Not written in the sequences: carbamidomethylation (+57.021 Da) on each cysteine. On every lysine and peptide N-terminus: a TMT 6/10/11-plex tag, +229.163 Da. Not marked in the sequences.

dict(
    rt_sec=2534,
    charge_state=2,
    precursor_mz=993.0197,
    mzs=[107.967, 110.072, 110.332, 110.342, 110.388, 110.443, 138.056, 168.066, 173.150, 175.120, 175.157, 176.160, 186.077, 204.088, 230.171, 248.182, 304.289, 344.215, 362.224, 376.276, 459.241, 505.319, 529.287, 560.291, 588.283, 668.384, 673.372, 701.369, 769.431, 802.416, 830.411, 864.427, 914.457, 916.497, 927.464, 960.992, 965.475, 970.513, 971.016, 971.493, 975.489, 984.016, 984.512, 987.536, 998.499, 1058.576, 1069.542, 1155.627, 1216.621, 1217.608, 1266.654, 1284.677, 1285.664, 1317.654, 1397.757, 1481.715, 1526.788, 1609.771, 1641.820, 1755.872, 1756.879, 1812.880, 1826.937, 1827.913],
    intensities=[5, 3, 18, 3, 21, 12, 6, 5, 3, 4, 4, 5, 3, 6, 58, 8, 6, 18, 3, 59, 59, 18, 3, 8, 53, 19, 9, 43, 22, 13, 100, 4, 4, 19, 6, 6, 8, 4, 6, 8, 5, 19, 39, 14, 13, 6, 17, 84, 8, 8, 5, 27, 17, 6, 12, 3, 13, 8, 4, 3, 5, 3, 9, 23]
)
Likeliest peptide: NDEIEPAAFTYEK (0.99)
PTMs: only the fixed ones; Molecular formula: C84[13C]8H139N17[15N]2O29; Precursor error: +2.7 ppm; Share of listed intensity explained: 77%; Backbone bonds with an ion: 12 of 12; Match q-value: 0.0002; Order not fixed by the main ion series: none
Annotation:
  230.171 whole tag
  344.215 b1
  376.276 y1
  459.241 b2
  505.319 y2
  560.291 a3
  588.283 b3
  668.384 y3
  673.372 a4
  701.369 b4
  769.431 y4
  802.416 a5
  830.411 b5
  916.497 y5
  927.464 b6
  970.513 y6-17
  984.016 precursor-18^2+
  984.512 precursor-17^2+
  987.536 y6
  998.499 b7
  1058.576 y7
  1069.542 b8
  1155.627 y8
  1216.621 b9
  1266.654 y9-18
  1284.677 y9
  1317.654 b10
  1397.757 y10
  1526.788 y11
  1609.771 b12
  1641.820 y12

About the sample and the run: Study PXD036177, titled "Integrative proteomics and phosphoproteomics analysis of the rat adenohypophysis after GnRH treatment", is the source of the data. The biological source of the sample is Rattus norvegicus. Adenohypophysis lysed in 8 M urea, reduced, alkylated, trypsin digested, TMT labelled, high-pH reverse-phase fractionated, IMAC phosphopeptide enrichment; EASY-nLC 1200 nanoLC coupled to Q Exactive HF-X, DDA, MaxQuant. Sample details: material: adenohypophysis; multiplexed conditions: negative control and GnRH (gonadorelin) treated. The proteins had been digested by trypsin. Fragmentation | HCD.